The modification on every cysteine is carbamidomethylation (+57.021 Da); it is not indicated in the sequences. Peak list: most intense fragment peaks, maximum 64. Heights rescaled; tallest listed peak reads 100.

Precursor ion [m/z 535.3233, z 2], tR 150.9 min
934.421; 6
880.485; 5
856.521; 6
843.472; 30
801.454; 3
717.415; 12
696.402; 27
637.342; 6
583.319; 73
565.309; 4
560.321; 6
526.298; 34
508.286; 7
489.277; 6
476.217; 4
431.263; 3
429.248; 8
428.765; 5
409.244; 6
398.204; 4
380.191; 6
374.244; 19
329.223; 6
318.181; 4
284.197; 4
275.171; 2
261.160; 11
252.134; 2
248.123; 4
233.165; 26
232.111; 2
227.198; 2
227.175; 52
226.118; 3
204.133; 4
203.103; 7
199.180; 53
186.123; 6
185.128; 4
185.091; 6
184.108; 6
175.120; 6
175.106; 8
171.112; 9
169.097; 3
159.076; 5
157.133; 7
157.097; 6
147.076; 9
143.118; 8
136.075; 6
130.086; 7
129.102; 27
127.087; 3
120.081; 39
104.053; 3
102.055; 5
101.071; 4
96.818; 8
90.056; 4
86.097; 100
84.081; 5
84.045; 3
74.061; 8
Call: LLFLGPPGAGK, probability 99%
Mods: none | Molecular formula: C52H84N12O12 | Monoisotopic mass: 1068.6332 Da | Precursor error: -1.0 ppm | Observed mass: 1068.632 Da | Order not fixed by the main ion series: P7-G8, G10-K11
Marked peaks:
204.133	y2
275.171	y3
429.248	y5
526.298	y6
583.319	y7
696.402	y8
843.472	y9
227.175	b2
374.244	b3
129.102	y1-H2O
130.086	y1-NH3
186.123	y2-H2O
199.180	a2
143.118	internal LG-CO
171.112	internal LG
226.118	internal PGA
233.165	internal LF-CO
252.134	internal GPP
261.160	internal LF
318.181	internal FLG
380.191	internal PPGAG
431.263	internal LFLG
84.081	imm K-NH3
86.097	imm L/I
120.081	imm F

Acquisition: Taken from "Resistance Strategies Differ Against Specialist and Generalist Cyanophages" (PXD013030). Recorded for this sample: organism: Synechococcus; treatment: cyanophage infection. The digestion used trypsin. Instrument and fragmentation method: Q Exactive, HCD.